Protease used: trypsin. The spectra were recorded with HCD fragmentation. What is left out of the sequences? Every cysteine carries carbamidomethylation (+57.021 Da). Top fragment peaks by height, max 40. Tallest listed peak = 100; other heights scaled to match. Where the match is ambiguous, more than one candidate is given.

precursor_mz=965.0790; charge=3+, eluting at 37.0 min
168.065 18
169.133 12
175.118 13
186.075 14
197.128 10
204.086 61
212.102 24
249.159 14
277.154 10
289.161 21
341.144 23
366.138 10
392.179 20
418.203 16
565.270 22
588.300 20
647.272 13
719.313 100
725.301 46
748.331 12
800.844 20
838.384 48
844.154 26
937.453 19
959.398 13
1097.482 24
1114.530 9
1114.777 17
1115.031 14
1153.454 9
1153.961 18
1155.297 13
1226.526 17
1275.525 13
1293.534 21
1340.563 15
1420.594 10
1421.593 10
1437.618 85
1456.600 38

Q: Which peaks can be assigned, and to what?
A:
- 175.12: y1
- 289.16: y2
- 418.20: y3
- 565.27: y4
- 725.30: y5
- 838.38: y6
- 937.45: y7
- 1097.48: y8
- 1226.53: y9
- 1340.56: y10
- 1437.62: y11
- 719.31: y11^2
- 800.84: y12^2
- 1153.45: y19^2
- 277.15: b2
- 392.18: b3
- 588.30: b5
- 748.33: b6
- 1293.53: b12
- 1456.60: b13
- 1420.59: y11-NH3
- 1275.53: b12-H2O
- 249.16: a2
- 959.40: precursor-NH3^3
- 169.13: int. PV-CO
- 197.13: int. PV
- 212.10: int. PN
- 341.14: int. PNE
- 1153.96: y19^2+i
- 1421.59: y11-NH3+i

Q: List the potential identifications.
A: IYDPVCGTDGNTYPNECVLCFENR, probability 99%

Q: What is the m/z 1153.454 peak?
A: Ion y19^2 is the peak at m/z 1153.454: the last 19 residues (CGTDGNTYPNECVLCFENR), charge 2+.

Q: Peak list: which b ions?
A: b2, b3, b5, b6, b12 and b13.